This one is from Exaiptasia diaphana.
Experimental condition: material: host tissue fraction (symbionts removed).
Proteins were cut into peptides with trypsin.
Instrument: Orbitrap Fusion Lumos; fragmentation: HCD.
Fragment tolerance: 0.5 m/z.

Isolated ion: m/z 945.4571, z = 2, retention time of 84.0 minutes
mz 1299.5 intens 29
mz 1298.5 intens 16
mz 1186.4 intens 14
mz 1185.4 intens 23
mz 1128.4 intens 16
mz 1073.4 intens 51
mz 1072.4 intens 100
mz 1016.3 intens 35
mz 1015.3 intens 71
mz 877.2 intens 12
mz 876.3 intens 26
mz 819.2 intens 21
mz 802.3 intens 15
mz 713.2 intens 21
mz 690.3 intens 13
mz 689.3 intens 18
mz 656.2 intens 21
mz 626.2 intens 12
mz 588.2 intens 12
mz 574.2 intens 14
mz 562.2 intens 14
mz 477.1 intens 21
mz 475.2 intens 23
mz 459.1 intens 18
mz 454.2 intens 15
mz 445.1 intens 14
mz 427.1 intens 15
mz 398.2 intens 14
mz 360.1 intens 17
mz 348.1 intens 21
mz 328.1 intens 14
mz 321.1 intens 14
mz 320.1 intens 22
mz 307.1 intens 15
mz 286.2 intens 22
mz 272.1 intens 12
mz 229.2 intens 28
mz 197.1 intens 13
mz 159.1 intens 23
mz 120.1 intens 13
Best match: IDVETFLPVYSD(cam)FC(cam)K (prob. 0.50); alternatively IDVE(cam)TFLPVYSDFC(cam)K (prob. 0.20)
The peaks do not settle the modification site.
Observed mass: 1888.900 Da
Assigned peaks (first sequence):
mz 1299.5 intens 29 ?
mz 1298.5 intens 16 ?
mz 1186.4 intens 14 y(9)+i
mz 1185.4 intens 23 y(9)
mz 1128.4 intens 16 ?
mz 1073.4 intens 51 y(8)+i
mz 1072.4 intens 100 y(8)
mz 1016.3 intens 35 ?
mz 1015.3 intens 71 ?
mz 877.2 intens 12 y(6)+i
mz 876.3 intens 26 y(6)
mz 819.2 intens 21 ?
mz 802.3 intens 15 ?
mz 713.2 intens 21 y(5)
mz 690.3 intens 13 ?
mz 689.3 intens 18 ?
mz 656.2 intens 21 ?
mz 626.2 intens 12 y(4)
mz 588.2 intens 12 ?
mz 574.2 intens 14 ?
mz 562.2 intens 14 ?
mz 477.1 intens 21 ?
mz 475.2 intens 23 ?
mz 459.1 intens 18 ?
mz 454.2 intens 15 y(3)
mz 445.1 intens 14 ?
mz 427.1 intens 15 ?
mz 398.2 intens 14 ?
mz 360.1 intens 17 ?
mz 348.1 intens 21 ?
mz 328.1 intens 14 b(3)
mz 321.1 intens 14 ?
mz 320.1 intens 22 ?
mz 307.1 intens 15 y(2)
mz 286.2 intens 22 ?
mz 272.1 intens 12 ?
mz 229.2 intens 28 b(2)
mz 197.1 intens 13 ?
mz 159.1 intens 23 ?
mz 120.1 intens 13 ?